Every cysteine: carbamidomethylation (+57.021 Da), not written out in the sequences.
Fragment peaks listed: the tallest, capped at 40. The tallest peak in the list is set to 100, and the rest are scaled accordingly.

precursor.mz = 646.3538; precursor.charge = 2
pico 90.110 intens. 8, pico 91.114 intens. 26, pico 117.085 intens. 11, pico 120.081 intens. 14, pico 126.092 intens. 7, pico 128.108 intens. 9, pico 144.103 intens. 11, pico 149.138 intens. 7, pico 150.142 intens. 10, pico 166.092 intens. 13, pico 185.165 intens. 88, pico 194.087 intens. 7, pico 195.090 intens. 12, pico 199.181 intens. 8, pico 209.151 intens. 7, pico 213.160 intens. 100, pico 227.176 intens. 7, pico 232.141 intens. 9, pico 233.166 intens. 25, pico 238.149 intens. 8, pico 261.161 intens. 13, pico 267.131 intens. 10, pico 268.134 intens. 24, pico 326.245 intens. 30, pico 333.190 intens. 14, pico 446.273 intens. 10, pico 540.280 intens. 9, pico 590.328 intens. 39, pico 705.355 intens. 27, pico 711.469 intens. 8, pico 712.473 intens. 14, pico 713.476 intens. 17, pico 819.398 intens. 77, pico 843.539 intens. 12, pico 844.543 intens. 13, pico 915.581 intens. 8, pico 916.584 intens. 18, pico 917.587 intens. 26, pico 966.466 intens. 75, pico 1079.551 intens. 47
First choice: VLLFNDGSITGR
ID confidence: 0.99
Modifications: none
Formula: C57H94N16O18
Calculated monoisotopic mass: 1290.6932 Da
Precursor error: -0.1 ppm
Intensity explained: 67%
Cleavages seen: 8 of 11
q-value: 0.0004
Precursor neutral mass: 1290.693 Da
Residues the ladder does not order: V1-L2, G7-S8, G11-R12
Assigned peaks: 120.08: imm(F); 185.17: a2; 199.18: internal LL-CO; 213.16: b2; 227.18: internal LL; 232.14: y2; 233.17: internal LF-CO; 261.16: internal LF; 326.25: b3; 333.19: y3; 446.27: y4; 540.28: y10++; 590.33: y6; 705.36: y7; 819.40: y8; 966.47: y9; 1079.55: y10

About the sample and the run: Recorded for this sample: organism: mouse cecal microbiota; treatment: 100% U-13C glucose labelling; medium: deoxygenated M9 medium with 0.3 g/L sodium thioglycolate; setting: anaerobic incubation. Proteolysis was carried out with trypsin. Mass spectrometer Orbitrap Fusion Lumos, fragmentation HCD.